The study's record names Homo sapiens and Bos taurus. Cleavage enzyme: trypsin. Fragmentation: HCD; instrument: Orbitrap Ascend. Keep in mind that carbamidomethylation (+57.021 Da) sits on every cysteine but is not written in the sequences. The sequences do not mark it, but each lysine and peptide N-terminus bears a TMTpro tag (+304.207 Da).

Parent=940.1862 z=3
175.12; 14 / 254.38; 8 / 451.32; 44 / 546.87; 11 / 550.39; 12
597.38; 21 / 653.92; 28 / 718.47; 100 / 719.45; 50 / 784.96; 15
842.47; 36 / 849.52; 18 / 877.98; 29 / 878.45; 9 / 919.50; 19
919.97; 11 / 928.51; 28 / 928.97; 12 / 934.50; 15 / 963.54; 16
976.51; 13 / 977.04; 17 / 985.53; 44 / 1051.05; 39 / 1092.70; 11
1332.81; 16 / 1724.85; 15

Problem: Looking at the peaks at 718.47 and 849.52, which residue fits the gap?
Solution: The match is methionine (M): gap 131.05, residue mass 131.04.

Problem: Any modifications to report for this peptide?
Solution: No modification to report.

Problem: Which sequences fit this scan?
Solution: KGQAVTLMMDATNMPAVK
Match confidence: near certain, 99%
Could also be: none found

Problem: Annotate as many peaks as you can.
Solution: y1 at 451.32; y2 at 550.39; b6 2+ at 597.38; b7 2+ at 653.92; y4 at 718.47; b8 2+ at 719.45; b9 2+ at 784.96; b10 2+ at 842.47; y5 at 849.52; b11 2+ at 877.98; b12-H2O 2+ at 919.50; b12 2+ at 928.51; precursor-NH3 3+ at 934.50; b13-H2O 2+ at 976.51; b13-NH3 2+ at 977.04; b13 2+ at 985.53; b14 2+ at 1051.05; b5 at 1092.70

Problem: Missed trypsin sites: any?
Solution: Yes; the enzyme missed 1, after K1.